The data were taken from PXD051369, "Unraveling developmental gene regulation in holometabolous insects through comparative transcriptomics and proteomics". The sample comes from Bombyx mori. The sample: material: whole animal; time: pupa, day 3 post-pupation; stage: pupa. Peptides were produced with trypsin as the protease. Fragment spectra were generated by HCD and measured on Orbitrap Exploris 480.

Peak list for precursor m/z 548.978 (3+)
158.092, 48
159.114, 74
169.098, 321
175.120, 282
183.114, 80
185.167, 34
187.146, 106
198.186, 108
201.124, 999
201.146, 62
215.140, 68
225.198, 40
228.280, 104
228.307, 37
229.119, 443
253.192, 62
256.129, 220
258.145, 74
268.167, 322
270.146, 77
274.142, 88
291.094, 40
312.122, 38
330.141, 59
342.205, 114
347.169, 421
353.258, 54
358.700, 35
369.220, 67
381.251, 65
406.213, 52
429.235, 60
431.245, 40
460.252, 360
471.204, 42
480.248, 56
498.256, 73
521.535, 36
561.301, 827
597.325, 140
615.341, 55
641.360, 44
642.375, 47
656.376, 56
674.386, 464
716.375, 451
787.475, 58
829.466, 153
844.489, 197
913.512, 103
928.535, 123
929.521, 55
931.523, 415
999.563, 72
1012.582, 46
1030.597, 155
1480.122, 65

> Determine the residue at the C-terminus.
The residue is arginine (R).

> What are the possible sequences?
DLISSVVSGLLTIGDR, 0.99

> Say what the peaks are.
y1-17 158.092 | y1 175.120 | int(LT-28) 187.146 | a2 201.124 | int(LT) 215.140 | b2 229.119 | int(SSV-18) 256.129 | int(SGL) 258.145 | int(SSV) 274.142 | y3-17 330.141 | b3 342.205 | y3 347.169 | b4 429.235 | y4 460.252 | b5-18 498.256 | y5 561.301 | b6-18 597.325 | b6 615.341 | y6-18 656.376 | y6 674.386 | y7 787.475 | y8 844.489 | y9-18 913.512 | y9 931.523 | y10-18 1012.582 | y10 1030.597

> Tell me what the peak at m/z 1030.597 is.
m/z: 1030.597 | Ion: y10 | Description: the last 10 residues (VSGLLTIGDR), charge 1+

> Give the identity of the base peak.
The m/z 201.124 peak is a2, meaning the first 2 residues (DL), charge 1+, minus CO.

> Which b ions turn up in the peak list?
b2, b3, b4 and b6.

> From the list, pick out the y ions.
y1, y3, y4, y5, y6, y7, y8, y9 and y10.